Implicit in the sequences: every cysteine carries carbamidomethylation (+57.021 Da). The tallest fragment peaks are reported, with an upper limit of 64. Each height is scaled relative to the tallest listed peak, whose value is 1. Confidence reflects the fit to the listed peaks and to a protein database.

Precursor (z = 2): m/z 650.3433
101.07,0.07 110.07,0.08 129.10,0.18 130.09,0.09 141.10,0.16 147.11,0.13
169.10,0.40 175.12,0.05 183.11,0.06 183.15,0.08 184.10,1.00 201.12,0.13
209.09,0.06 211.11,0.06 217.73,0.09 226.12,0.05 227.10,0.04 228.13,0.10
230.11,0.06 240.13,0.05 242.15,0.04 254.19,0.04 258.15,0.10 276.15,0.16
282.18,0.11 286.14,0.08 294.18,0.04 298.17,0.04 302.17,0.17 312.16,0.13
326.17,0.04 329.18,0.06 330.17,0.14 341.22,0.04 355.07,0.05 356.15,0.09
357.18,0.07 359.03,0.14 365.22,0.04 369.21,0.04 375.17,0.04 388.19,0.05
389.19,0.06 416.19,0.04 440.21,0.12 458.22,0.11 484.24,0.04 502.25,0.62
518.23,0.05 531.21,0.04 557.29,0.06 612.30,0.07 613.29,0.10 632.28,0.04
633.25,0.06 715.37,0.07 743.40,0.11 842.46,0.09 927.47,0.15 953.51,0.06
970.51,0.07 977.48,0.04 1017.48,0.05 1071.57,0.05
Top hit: K[Succinyl]TQVLQPEEK
Probability: 99%
Lower-ranked matches: none close
Calculated monoisotopic mass: 1298.6718 Da | Matched intensity: 43% | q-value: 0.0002 | Source protein: Mitochondrial inner membrane m-AAA protease component AFG3L2 (Afg3l2, Q8JZQ2) | Residues: 558-567 | Organism: Mus musculus | Precursor neutral mass: 1298.672 Da
Fragment matches: 147.11 [y1], 276.15 [y2], 502.25 [y4], 743.40 [y6], 842.46 [y7], 970.51 [y8], 1071.57 [y9], 330.17 [b2], 458.22 [b3], 557.29 [b4], 129.10 [y1-H2O], 130.09 [y1-NH3], 258.15 [y2-H2O], 484.24 [y4-H2O], 612.30 [y5-H2O], 613.29 [y5-NH3], 312.16 [b2-H2O], 440.21 [b3-H2O], 201.12 [a1], 302.17 [a2], 329.18 [int(TQV)], 341.22 [int(QVL)], 356.15 [int(PEE)], 101.07 [imm(Q)]

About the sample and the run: The sample was obtained from Mus musculus. Recorded for this sample: strain: C57BL/6; material: brain tissue; treatment: sham (saline injection); time: 3 days after surgery; extract: succinyllysine-enriched peptides. Digestion protease: trypsin. Fragmentation by HCD; spectra measured on Q Exactive HF.